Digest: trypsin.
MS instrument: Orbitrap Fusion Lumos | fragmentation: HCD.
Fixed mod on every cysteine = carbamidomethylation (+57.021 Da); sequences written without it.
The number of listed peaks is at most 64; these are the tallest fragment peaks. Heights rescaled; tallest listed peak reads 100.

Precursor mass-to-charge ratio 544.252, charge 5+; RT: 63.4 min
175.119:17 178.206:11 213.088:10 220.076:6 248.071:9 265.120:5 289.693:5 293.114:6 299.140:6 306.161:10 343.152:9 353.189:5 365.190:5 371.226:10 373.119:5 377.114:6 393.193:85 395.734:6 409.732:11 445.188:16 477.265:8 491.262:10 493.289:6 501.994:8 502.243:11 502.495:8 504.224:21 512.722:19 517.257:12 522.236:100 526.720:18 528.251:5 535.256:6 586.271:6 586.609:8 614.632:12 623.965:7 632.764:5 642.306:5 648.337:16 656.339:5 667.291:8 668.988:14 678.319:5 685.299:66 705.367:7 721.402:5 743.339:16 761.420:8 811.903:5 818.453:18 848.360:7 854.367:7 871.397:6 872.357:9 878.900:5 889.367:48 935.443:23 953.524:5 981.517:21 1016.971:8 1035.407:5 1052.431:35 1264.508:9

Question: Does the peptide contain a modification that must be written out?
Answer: No, there is none to report.

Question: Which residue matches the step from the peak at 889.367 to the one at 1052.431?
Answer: The spacing comes out at 163.064. That corresponds to tyrosine (Y), residue mass 163.063.

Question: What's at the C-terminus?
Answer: Arginine, R.

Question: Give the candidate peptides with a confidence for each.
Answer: CSLRPCDYPDIKHGGLYYESMR
Estimated confidence: high, 99%
Close rivals: nothing close

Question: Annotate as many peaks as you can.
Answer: 522.236: y4, 393.193: y3, 685.299: y5, 889.367: b7, 1052.431: b8, 935.443: b16++, 504.224: y4-H2O, 526.720: b8++, 175.119: y1, 445.188: b7++, 517.257: b4, 213.088: internal-PD, 306.161: y2, 1264.508: b10, 343.152: y5++, 248.071: b2, 586.609: b15+++ iso1, 1016.971: b17++, 667.291: y5-H2O, 623.965: b16+++, 848.360: y6, 586.271: b15+++, 293.114: internal-YE, 220.076: a2, 1035.407: b8-NH3, 878.900: b15++, 265.120: internal-YE-CO, 678.319: b17+++, 632.764: b10++, 373.119: internal-PCD

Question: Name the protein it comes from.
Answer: Complement factor H (CFH, H9H3P6), residues 320 to 341; it is shared, with other genes numbering 1.